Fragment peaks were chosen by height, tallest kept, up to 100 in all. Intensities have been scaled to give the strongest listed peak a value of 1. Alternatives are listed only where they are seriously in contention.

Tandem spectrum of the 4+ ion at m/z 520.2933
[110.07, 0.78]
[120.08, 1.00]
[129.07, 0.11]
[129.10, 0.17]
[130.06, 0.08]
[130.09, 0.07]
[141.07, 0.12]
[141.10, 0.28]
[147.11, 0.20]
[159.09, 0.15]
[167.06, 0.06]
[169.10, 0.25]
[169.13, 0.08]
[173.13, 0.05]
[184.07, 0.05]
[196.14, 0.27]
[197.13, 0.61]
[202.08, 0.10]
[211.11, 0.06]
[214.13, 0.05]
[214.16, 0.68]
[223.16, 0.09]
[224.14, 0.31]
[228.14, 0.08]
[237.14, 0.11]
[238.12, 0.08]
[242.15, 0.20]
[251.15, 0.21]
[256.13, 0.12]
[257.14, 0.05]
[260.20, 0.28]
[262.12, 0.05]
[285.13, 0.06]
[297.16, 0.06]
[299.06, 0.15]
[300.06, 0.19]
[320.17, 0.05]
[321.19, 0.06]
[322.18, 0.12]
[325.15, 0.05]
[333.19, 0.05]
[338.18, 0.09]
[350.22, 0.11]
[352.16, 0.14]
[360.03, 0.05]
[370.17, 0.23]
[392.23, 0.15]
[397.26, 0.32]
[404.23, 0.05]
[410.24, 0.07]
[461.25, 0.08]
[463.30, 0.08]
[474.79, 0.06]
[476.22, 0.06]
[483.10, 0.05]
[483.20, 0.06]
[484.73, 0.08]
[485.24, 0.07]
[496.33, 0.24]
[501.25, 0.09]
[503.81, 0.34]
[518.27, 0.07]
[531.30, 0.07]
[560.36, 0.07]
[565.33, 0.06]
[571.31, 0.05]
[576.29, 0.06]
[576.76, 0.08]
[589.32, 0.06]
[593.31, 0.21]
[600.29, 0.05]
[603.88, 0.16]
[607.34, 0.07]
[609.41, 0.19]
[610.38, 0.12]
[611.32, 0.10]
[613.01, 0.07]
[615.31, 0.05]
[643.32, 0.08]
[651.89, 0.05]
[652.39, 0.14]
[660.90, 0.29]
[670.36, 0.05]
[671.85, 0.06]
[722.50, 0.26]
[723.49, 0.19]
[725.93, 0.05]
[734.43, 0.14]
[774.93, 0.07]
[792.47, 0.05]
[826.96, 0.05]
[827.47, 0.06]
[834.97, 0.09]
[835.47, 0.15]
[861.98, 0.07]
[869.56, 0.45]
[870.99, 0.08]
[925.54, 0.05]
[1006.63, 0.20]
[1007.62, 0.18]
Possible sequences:
  QLPASNFNSLHFLIVHLK 99%
Chemical formula: C98H152N26O24
Calculated monoisotopic mass: 2077.1473 Da
Bond coverage: 14 of 17
Neutral mass: 2077.144 Da
Labelled peaks: immonium H (110.07); immonium F (120.08); y1-H2O (129.10); y1-NH3 (130.09); int(PA-CO) (141.10); y1 (147.11); int(PA) (169.10); int(SN-H2O) (184.07); int(SN) (202.08); a2 (214.16); int(LH-CO) (223.16); b2-H2O (224.14); int(VH) (237.14); int(PAS-H2O) (238.12); b2 (242.15); int(LH) (251.15); int(PAS) (256.13); y2 (260.20); int(NF) (262.12); int(HF) (285.13); int(SLH-H2O) (320.17); b3-H2O (321.19); b3-NH3 (322.18); int(SLH) (338.18); int(IVH) (350.22); int(PASN) (370.17); b4-H2O (392.23); y3 (397.26); b4 (410.24); int(LIVH) (463.30); y4 (496.33); y8++ (503.81); y9++ (560.36); b6-H2O (593.31); y10++ (603.88); y5 (609.41); b6 (611.32); y16+++ (613.01); y11-H2O++ (651.89); y11-NH3++ (652.39); y11++ (660.90); y6 (722.50); y12++ (734.43); y14++ (834.97); y14++ isotope (835.47); y15-NH3++ (861.98); y7 (869.56); y8 (1006.63)

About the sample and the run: Species of origin: Homo sapiens. The sample: material: immortalized podocytes, streptavidin pulldown. Peptides were generated by digestion with trypsin. For these measurements the instrument was Orbitrap Fusion.